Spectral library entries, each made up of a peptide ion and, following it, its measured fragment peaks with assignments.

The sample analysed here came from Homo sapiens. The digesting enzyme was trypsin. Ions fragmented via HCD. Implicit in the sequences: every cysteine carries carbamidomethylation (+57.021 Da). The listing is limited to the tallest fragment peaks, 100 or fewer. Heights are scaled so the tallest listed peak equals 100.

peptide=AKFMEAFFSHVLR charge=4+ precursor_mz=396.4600
110.071, 5 Imm-H | 113.714, 1 |
120.081, 100 Imm-F | 124.081, 1 |
129.052, 3 | 129.102, 20 |
132.124, 2 | 133.085, 11 |
164.150, 2 | 165.101, 3 b3-H2O 2+ |
175.118, 11 y1 | 177.110, 2 |
187.145, 2 | 191.117, 16 |
200.138, 10 b2 | 201.085, 2 EA internal |
201.627, 3 | 202.134, 2 |
203.117, 4 | 205.043, 2 |
207.112, 3 | 221.129, 3 |
225.097, 6 SH internal | 225.629, 4 |
241.824, 2 | 250.986, 4 |
251.120, 5 FM-CO internal | 262.590, 2 |
262.668, 27 y4 2+ | 267.149, 18 |
269.129, 3 | 272.968, 3 |
279.115, 4 FM internal | 288.203, 9 y2 |
295.144, 4 b5-H2O 2+ | 300.831, 2 |
305.990, 5 | 306.184, 27 y5 2+ |
331.210, 3 | 347.205, 12 b3 |
378.201, 3 | 379.718, 33 y6 2+ |
387.270, 24 y3 | 390.249, 4 |
402.255, 3 | 435.203, 5 |
453.251, 23 y7 2+ | 458.238, 4 |
476.248, 3 | 478.246, 11 b4 |
479.189, 3 | 488.771, 5 y8 2+ |
505.264, 4 | 524.327, 17 y4 |
544.286, 6 y9-H2O 2+ | 607.292, 5 b5 |
611.361, 61 y5 | 745.399, 4 |
758.428, 28 y6 | 760.418, 3
Conf.: almost certain, 99%

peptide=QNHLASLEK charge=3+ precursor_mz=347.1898
110.072, 13 Imm-H | 129.095, 3 |
129.103, 52 y1-H2O | 130.087, 26 y1-NH3 |
136.076, 2 | 147.113, 40 y1 |
157.134, 3 LA-CO internal | 173.129, 12 SL-CO internal |
181.061, 2 | 181.584, 3 b3-H2O 2+ |
185.129, 2 LA internal | 199.057, 4 |
201.124, 12 SL internal | 205.133, 2 |
213.124, 2 | 213.993, 3 |
215.140, 4 LE-CO internal | 217.069, 2 |
224.619, 12 | 225.100, 4 b2-H2O |
227.065, 3 | 227.175, 9 |
229.119, 2 | 233.033, 3 |
237.627, 2 | 238.125, 4 b4-H2O 2+ |
238.640, 14 y4 2+ | 240.135, 12 |
243.135, 3 LE internal | 244.166, 10 |
247.129, 3 b4 2+ | 251.150, 3 HL internal |
255.020, 10 | 256.918, 3 |
258.145, 49 y2-H2O | 260.137, 20 |
268.651, 3 | 273.644, 4 b5-H2O 2+ |
274.014, 2 | 274.137, 2 b5-NH3 2+ |
276.156, 36 y2 | 282.648, 2 b5 2+ |
284.010, 42 | 289.058, 3 |
294.649, 3 | 301.557, 2 |
303.653, 5 | 304.751, 2 |
309.143, 2 | 313.025, 100 |
317.652, 13 b6-NH3 2+ | 329.018, 2 |
329.209, 4 | 329.509, 4 |
329.838, 9 | 330.168, 3 SLE internal |
335.147, 15 | 335.511, 51 |
341.186, 65 p-H2O 3+ | 344.145, 3 |
351.191, 11 | 362.158, 27 b3-H2O |
363.140, 58 b3-NH3 | 379.902, 2 |
380.167, 16 b3 | 380.234, 8 |
389.240, 36 y3 | 395.726, 3 |
399.230, 17 y7 2+ | 411.745, 3 |
412.247, 10 | 418.912, 3 |
428.246, 3 | 431.213, 4 |
439.227, 5 | 447.734, 3 y8-NH3 2+ |
448.231, 30 | 451.265, 3 |
456.252, 14 y8 2+ | 458.264, 4 y4-H2O |
462.246, 3 | 476.223, 50 b4-NH3 |
476.274, 78 y4 | 477.288, 17 |
478.278, 4 | 494.248, 3 |
502.762, 5 | 503.255, 18 |
511.768, 94 | 530.241, 4 |
547.259, 28 b5-NH3 | 547.315, 26 y5 |
607.032, 3 | 616.286, 27 |
634.295, 31 b6-NH3 | 651.327, 3 b6 |
660.389, 18 y6 | 729.366, 11 |
746.394, 4 b7-H2O | 876.422, 9 b8-NH3
Conf.: almost certain, 99%

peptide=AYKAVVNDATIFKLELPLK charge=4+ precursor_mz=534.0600
120.080, 19 Imm-F | 129.102, 100 y1-H2O |
130.086, 17 y1-NH3 | 133.085, 5 |
136.075, 61 Imm-Y | 143.118, 13 AV-CO internal |
147.112, 40 y1 | 171.112, 8 AV internal |
175.118, 6 | 183.148, 13 LP-CO internal |
187.143, 47 TI-CO internal | 207.112, 71 a2 |
211.143, 7 LP internal | 215.138, 25 TI internal |
221.084, 7 | 225.041, 6 |
230.077, 25 ND internal | 233.164, 6 IF-CO internal |
235.107, 19 b2 | 239.094, 29 |
250.987, 13 | 253.159, 22 |
260.196, 16 y2 | 261.158, 5 IF internal |
270.107, 4 DAT-H2O internal | 271.212, 5 |
276.169, 23 FK internal | 280.183, 18 |
288.120, 5 DAT internal | 292.164, 5 YK internal |
295.102, 5 | 299.059, 7 |
299.206, 13 KAV internal | 301.114, 6 NDA internal |
302.694, 24 | 329.144, 7 VND internal |
357.248, 82 y3 | 362.207, 5 TIF internal |
363.202, 7 b3 | 384.149, 6 |
398.274, 14 KAVV internal | 402.159, 4 NDAT internal |
416.221, 5 | 416.267, 6 |
420.778, 20 y7 2+ | 434.234, 37 b4 |
444.234, 5 | 462.270, 12 YKAV internal |
464.958, 5 | 470.333, 38 y4 |
473.952, 17 | 484.312, 7 KLEL internal |
489.939, 5 | 490.266, 6 |
494.314, 51 y8 2+ | 495.307, 7 |
505.310, 12 | 512.317, 7 |
515.329, 42 | 525.310, 5 |
550.854, 26 y9 2+ | 561.341, 5 |
589.320, 5 | 594.322, 6 |
594.822, 12 | 599.376, 24 y5 |
601.381, 65 y10 2+ | 610.313, 5 |
627.346, 27 | 627.880, 7 |
628.044, 7 | 628.406, 10 |
631.379, 13 | 632.377, 45 b6 |
634.046, 5 | 636.897, 39 y11 2+ |
675.272, 6 | 679.375, 4 |
685.432, 16 | 694.415, 47 y12 2+ |
712.458, 68 y6 | 742.429, 5 y13-H2O 2+ |
742.924, 24 y13-NH3 2+ | 744.454, 6 |
751.432, 41 y13 2+ | 756.918, 6 |
800.963, 7 y14 2+ | 825.466, 5 |
840.552, 52 y7 | 845.510, 6 |
850.504, 6 y15 2+ | 861.443, 24 b8 |
886.012, 5 y16 2+ | 975.377, 14 |
987.620, 68 y8 | 1100.706, 7 y9 |
1101.709, 7 y9 isotope | 1201.750, 8 y10 |
1282.040, 5 | 2140.617, 4
Conf.: almost certain, 99%

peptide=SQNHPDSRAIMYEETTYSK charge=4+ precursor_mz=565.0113
102.055, 20 Imm-E | 104.053, 6 Imm-M |
105.066, 6 | 110.072, 6 Imm-H |
120.081, 6 | 127.050, 2 |
129.102, 12 y1-H2O | 130.050, 2 |
130.086, 7 y1-NH3 | 136.076, 49 Imm-Y |
146.063, 2 | 147.113, 12 y1 |
172.072, 4 | 173.129, 2 |
181.060, 3 | 183.113, 2 |
185.092, 3 PD-CO internal | 185.165, 2 |
187.108, 2 | 199.108, 2 y3 2+ |
201.124, 4 | 203.102, 3 TT internal |
204.134, 5 | 213.087, 2 PD internal |
215.104, 3 | 215.140, 2 |
216.099, 7 b2 | 216.134, 3 y2-H2O |
224.115, 2 NH-CO internal | 227.102, 3 |
229.118, 5 | 230.114, 3 |
234.145, 18 y2 | 235.083, 6 |
241.081, 3 | 243.134, 2 |
252.110, 8 NH internal | 265.118, 4 TY internal |
269.088, 2 | 286.115, 2 |
287.098, 2 | 293.113, 3 YE internal |
318.920, 2 | 319.162, 2 |
371.135, 3 | 397.209, 12 y3 |
417.163, 7 | 419.226, 3 |
420.210, 4 | 439.204, 6 a4 |
467.200, 5 b4 | 483.237, 3 |
484.217, 2 | 489.252, 7 |
497.229, 10 b9 2+ | 498.258, 13 y4 |
502.236, 3 | 527.255, 3 PDSRA internal |
529.890, 38 | 539.774, 6 |
546.910, 7 | 547.901, 100 |
553.771, 26 b10 2+ | 555.759, 2 |
556.255, 3 | 559.299, 2 |
581.296, 2 y5-H2O | 582.290, 6 |
583.275, 11 | 592.769, 3 |
599.304, 15 y5 | 605.291, 3 |
610.779, 4 b11-NH3 2+ | 619.291, 35 b11 2+ |
633.246, 3 | 675.640, 3 |
679.280, 3 b6 | 681.319, 2 y17 3+ |
686.823, 3 | 692.316, 4 b12-NH3 2+ |
695.378, 4 | 696.361, 7 |
700.822, 11 b12 2+ | 710.335, 5 y6-H2O |
712.656, 2 | 718.332, 4 |
718.985, 3 | 728.346, 13 y6 |
756.839, 2 b13-NH3 2+ | 765.345, 11 b13 2+ |
771.385, 4 | 780.309, 2 |
789.881, 5 y13 2+ | 821.360, 3 b14-NH3 2+ |
829.866, 4 b14 2+ | 839.371, 3 |
843.434, 3 | 857.388, 4 y7 |
895.922, 6 y15 2+ | 1063.486, 3
Conf.: almost certain, 99%

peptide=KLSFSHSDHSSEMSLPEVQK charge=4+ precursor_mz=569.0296
110.072, 5 Imm-H | 120.081, 7 Imm-F |
129.102, 18 y1-H2O | 130.087, 3 y1-NH3 |
147.113, 6 y1 | 173.129, 3 |
199.108, 2 PE-CO internal | 217.082, 2 SE internal |
227.103, 16 PE internal | 228.134, 3 VQ internal |
233.165, 6 | 239.150, 2 |
240.135, 2 | 257.160, 4 y2-H2O |
258.144, 9 y2-NH3 | 274.014, 2 |
275.171, 7 y2 | 284.009, 4 |
286.103, 1 | 300.671, 37 y5 2+ |
326.170, 11 PEV internal | 340.124, 1 HSD internal |
343.197, 2 | 374.241, 16 y3 |
393.515, 2 | 399.189, 2 |
426.233, 1 | 436.529, 1 |
438.876, 2 | 439.206, 2 |
442.201, 2 | 448.206, 7 b12 3+ |
454.231, 10 PEVQ internal | 472.240, 2 |
485.273, 2 y4-H2O | 492.224, 1 |
503.282, 8 y4 | 506.252, 2 |
509.218, 2 | 511.743, 2 b9-NH3 2+ |
514.895, 5 | 515.227, 8 |
520.893, 1 b14 3+ | 546.261, 1 |
551.216, 2 | 554.763, 4 b10-H2O 2+ |
560.270, 1 | 563.766, 5 b10 2+ |
583.315, 2 y5-NH3 | 598.280, 5 b11-H2O 2+ |
598.773, 2 b11-NH3 2+ | 600.335, 100 y5 |
607.283, 4 b11 2+ | 607.771, 2 |
651.248, 2 | 653.793, 4 |
654.289, 4 | 657.810, 5 |
662.799, 13 b12-H2O 2+ | 663.793, 4 |
671.805, 29 b12 2+ | 672.410, 2 |
690.823, 2 | 697.809, 1 |
699.326, 2 | 699.827, 5 |
707.787, 2 | 713.421, 7 y6 |
719.319, 2 | 728.314, 4 b13-H2O 2+ |
728.821, 5 b13-H2O 2+ isotope | 729.427, 4 |
737.326, 8 b13 2+ | 737.826, 9 b13 2+ isotope |
750.331, 2 | 757.837, 2 |
758.341, 4 | 762.838, 2 |
763.329, 6 | 771.836, 30 b14-H2O 2+ |
772.336, 37 b14-NH3 2+ | 780.842, 17 b14 2+ |
781.344, 18 b14 2+ isotope | 800.452, 10 y7 |
812.462, 2 | 819.896, 2 |
828.375, 2 b15-H2O 2+ | 828.875, 4 b15-NH3 2+ |
837.875, 2 | 876.464, 6 |
885.363, 1 | 902.434, 4 b8 |
931.497, 1 y8 | 932.478, 1 |
1039.478, 1 | 1040.504, 1 |
1059.157, 1 | 1101.398, 1 |
1301.483, 4 | 1554.849, 1
Conf.: almost certain, 99%